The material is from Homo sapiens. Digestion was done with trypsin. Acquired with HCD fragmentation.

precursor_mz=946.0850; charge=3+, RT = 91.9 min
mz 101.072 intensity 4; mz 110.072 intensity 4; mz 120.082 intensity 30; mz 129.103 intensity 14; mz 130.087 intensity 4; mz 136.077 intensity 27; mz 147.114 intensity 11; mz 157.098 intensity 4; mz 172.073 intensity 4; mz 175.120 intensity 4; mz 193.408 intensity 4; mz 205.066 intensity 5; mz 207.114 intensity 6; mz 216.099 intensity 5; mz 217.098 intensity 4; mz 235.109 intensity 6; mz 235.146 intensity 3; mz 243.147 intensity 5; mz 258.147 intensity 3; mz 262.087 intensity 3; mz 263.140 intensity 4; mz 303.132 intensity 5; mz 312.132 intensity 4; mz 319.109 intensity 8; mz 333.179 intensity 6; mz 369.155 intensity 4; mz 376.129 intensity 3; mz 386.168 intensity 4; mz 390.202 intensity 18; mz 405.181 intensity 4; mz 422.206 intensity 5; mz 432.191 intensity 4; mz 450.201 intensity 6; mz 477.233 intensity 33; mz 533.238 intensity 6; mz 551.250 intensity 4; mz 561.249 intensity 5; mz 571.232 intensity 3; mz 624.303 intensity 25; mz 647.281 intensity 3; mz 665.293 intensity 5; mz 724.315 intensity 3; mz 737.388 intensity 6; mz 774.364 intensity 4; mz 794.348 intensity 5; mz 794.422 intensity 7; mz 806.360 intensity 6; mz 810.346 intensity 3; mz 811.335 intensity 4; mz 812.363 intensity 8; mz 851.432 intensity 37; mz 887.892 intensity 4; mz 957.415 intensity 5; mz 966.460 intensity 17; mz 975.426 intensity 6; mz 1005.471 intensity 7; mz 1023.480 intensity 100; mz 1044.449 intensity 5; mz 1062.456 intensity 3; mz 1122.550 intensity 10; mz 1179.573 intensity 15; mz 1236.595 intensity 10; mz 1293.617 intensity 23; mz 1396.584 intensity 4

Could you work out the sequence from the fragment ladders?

Neutral precursor mass: 2835.233 Da, from m/z 946.0850 at charge 3+.

y fragments, read from the C-terminus, starting with one water and one proton (19.018):
y1 147.114: +128.096 = K
y ion 333.179: +186.065 = a mass that would fit W, or A + D, or E + G
y ion 390.202: +57.023 = G
y ion 477.233: +87.031 = S
y ion 624.303: +147.070 = F
y ion 737.388: +113.085 = L/I
y ion 851.432: +114.044 = maybe N, or G + G
y ion 966.460: +115.028 = D
y ion 1023.480: +57.020 = G
y ion 1122.550: +99.070 = V
y ion 1179.573: +57.023 = G
y ion 1236.595: +57.022 = G
y ion 1293.617: +57.022 = G
Spacing between the final y ion and MH+: 1542.62 = a stretch of undetermined residues

b-ion ladder, read starting at the N-terminus, from a single proton (1.007):
b2 235.109: +234.102 = a mass that would fit A + Y, or F + S, or H + P
b ion 450.201: +215.092 = a mass that would fit N + T, or Q + S
b ion 551.250: +101.049 = T
b ion 665.293: +114.043 = maybe N, or G + G
b ion 812.363: +147.070 = F
b ion 975.426: +163.063 = Y
b ion 1062.456: +87.030 = S
b ion 1396.584: +334.128 = a stretch of undetermined residues

Between the cleavages of b 1396.584 and y 1293.617, by the precursor mass: 147.05 = M(+15.99)

That gives [gap 234.102][gap 215.092]T[gap 114.043]FYS[gap 334.128]M[Oxidation]GGGVGD[gap 114.044]LFSG[gap 186.065]K; these steps do not settle the rest. I and L are not distinguished.

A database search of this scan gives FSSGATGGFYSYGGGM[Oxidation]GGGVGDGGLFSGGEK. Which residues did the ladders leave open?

Gap 234.102 -> FS (234.100)
Gap 215.092 -> SGA (215.091)
Gap 114.043 -> GG (114.043)
Gap 334.128 -> YGGG (334.128)
Gap 114.044 -> GG (114.043)
Gap 186.065 -> GE (186.064)
Calculated mass 2835.208 Da; observed 2835.233 Da.

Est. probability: 99%
Assignments: y11 at 1023.480, y9 at 851.432, y5 at 477.233, imm F at 120.082, imm Y at 136.077, y6 at 624.303, y15 at 1293.617, y4 at 390.202, y10 at 966.460, y13 at 1179.573, y1-H2O at 129.103, y1 at 147.114, y14 at 1236.595, y12 at 1122.550, b9 at 812.363, internal GGGM[Oxidation] at 319.109, y11-H2O at 1005.471, a2 at 207.114, b6-H2O at 533.238, b2 at 235.109, y19++ at 806.360, y3 at 333.179, y7 at 737.388, b10 at 975.426, b5 at 450.201, internal SSGA at 303.132, internal SGA at 216.099, b11-H2O at 1044.449, b8 at 665.293, a5 at 422.206, b9-H2O at 794.348, internal GM[Oxidation] at 205.066, b10-H2O at 957.415, y1-NH3 at 130.087, b5-H2O at 432.191, y20++ at 887.892, internal GV at 157.098, b6 at 551.250, b2-H2O at 217.098, internal GGG at 172.073, b15 at 1396.584, y19-CH4SO++ at 774.364, b11 at 1062.456, internal GGM[Oxidation] at 262.087, y2-H2O at 258.147, b8-H2O at 647.281